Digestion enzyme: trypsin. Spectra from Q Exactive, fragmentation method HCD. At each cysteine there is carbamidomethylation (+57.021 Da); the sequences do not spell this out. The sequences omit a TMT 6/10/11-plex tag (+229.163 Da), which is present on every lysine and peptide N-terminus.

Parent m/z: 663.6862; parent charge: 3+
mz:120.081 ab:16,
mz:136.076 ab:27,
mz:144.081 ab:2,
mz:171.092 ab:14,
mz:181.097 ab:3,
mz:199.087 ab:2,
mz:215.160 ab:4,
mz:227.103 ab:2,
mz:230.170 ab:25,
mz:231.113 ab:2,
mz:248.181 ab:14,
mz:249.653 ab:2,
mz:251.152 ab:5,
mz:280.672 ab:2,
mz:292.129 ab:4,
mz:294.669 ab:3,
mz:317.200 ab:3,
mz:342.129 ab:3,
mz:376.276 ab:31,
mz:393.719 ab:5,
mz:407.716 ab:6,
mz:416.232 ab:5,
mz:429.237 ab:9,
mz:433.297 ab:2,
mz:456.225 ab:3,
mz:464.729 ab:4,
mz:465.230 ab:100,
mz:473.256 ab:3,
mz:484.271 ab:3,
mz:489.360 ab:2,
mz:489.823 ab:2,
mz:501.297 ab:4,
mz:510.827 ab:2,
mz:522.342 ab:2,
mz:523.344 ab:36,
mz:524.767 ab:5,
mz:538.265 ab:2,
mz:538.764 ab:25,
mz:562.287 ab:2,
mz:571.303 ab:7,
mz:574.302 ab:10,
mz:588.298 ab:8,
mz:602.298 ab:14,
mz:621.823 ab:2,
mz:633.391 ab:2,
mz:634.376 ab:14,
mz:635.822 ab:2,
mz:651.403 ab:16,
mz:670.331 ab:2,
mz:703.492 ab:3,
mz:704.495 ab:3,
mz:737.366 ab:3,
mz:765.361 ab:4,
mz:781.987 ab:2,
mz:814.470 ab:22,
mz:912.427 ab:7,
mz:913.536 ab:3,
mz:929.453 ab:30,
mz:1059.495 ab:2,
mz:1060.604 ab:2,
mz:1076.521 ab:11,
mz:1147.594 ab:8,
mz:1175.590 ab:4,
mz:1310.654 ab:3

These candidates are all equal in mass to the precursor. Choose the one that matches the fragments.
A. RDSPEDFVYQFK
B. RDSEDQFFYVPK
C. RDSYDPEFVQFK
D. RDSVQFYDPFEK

Answer A: RDSPEDFVYQFK. Looking at matched b and y ions, we get 16 for A, 4 for B, 6 for C and 4 for D.

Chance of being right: 0.99
Annotation: immonium F = 120.081 | immonium Y = 136.076 | PE internal = 227.103 | cleaved tag = 230.170 | b(2)²⁺ = 251.152 | YQ internal = 292.129 | b(3)²⁺ = 294.669 | PED internal = 342.129 | y(1) = 376.276 | b(5)²⁺ = 407.716 | b(6)-H2O²⁺ = 456.225 | b(6)²⁺ = 465.230 | b(2)-NH3 = 484.271 | b(2) = 501.297 | y(2) = 523.344 | FVYQ internal = 538.265 | b(7)²⁺ = 538.764 | b(3)-NH3 = 571.303 | b(8)²⁺ = 588.298 | y(3)-H2O = 633.391 | y(3)-NH3 = 634.376 | y(3) = 651.403 | y(4) = 814.470 | b(6)-NH3 = 912.427 | y(5) = 913.536 | b(6) = 929.453 | b(7)-NH3 = 1059.495 | y(6) = 1060.604 | b(7) = 1076.521 | a(8) = 1147.594 | b(8) = 1175.590